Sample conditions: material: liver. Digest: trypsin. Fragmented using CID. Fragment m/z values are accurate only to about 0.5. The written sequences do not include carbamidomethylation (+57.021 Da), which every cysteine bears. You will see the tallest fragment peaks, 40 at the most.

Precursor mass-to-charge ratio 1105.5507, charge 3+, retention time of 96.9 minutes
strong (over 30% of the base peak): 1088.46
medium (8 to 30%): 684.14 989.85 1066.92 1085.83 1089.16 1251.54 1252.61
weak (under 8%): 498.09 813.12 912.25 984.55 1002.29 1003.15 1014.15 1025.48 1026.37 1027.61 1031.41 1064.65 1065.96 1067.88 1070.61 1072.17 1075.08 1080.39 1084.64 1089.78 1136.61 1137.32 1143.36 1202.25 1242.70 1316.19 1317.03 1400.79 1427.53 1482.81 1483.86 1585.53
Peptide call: (ac)-SSGAGWQSQASAKPVFTEAQASALVESVFGFK 90%
Mods: acetylation on the N-terminus
Chemical formula: C149H224N38O48
Calculated mass: 3313.6255 Da
Error: +1.4 ppm
Intensity explained: 32%
Backbone bonds with an ion: 9 of 31
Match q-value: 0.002
Stretches of unproven order: S1-A10, A12-A21, S22-A23, S27-V28, G30-K32
Assigned peaks: {"498.09": "y(4)", "684.14": "y(6)", "813.12": "y(7)", "912.25": "y(8)", "1002.29": "b(10)", "1003.15": "b(10) iso1", "1025.48": "y(9)", "1066.92": "b(21)++", "1072.17": "b(11)-NH3", "1089.16": "b(11)", "1143.36": "b(12)-NH3", "1251.54": "b(25)++", "1316.19": "b(26)++", "1482.81": "b(29)++"}